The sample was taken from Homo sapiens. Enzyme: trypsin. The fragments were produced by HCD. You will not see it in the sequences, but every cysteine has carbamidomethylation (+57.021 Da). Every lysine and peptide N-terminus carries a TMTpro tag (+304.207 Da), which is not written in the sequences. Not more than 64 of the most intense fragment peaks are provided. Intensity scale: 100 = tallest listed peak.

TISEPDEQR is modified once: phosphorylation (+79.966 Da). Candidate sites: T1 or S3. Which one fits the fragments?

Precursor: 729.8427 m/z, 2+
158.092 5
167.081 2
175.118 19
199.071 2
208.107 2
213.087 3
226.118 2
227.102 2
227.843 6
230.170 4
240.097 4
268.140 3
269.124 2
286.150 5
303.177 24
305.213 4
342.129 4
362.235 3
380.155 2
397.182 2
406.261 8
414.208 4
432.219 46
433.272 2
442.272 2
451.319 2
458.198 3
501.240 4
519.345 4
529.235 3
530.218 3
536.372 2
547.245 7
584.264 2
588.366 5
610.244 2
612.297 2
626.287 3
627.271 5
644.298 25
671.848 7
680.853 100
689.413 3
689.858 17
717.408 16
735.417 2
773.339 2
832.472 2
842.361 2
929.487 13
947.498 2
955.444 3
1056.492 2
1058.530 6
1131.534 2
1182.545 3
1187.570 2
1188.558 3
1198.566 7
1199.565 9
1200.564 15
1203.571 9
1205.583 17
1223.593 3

Compatible with b(1) at 406.261 and b(2) at 519.345: S3. Not compatible: T1. Position of the modification: S3. Written out: TIS[Phospho]EPDEQR.

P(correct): 99%
Ions assigned: 175.118 (y(1)); 303.177 (y(2)); 432.219 (y(3)); 547.245 (y(4)); 644.298 (y(5)); 773.339 (y(6)); 406.261 (b(1)); 519.345 (b(2)); 158.092 (y(1)-NH3); 286.150 (y(2)-NH3); 414.208 (y(3)-H2O); 529.235 (y(4)-H2O); 530.218 (y(4)-NH3); 626.287 (y(5)-H2O); 627.271 (y(5)-NH3); 842.361 (y(7)-H3PO4); 955.444 (y(8)-H3PO4); 588.366 (b(3)-H3PO4); 717.408 (b(4)-H3PO4); 929.487 (b(6)-H3PO4); 1058.530 (b(7)-H3PO4); 680.853 (p-H3PO4++); 213.087 (internal-PD); 227.102 (internal-EP); 342.129 (internal-EPD); 305.213 (cleaved tag)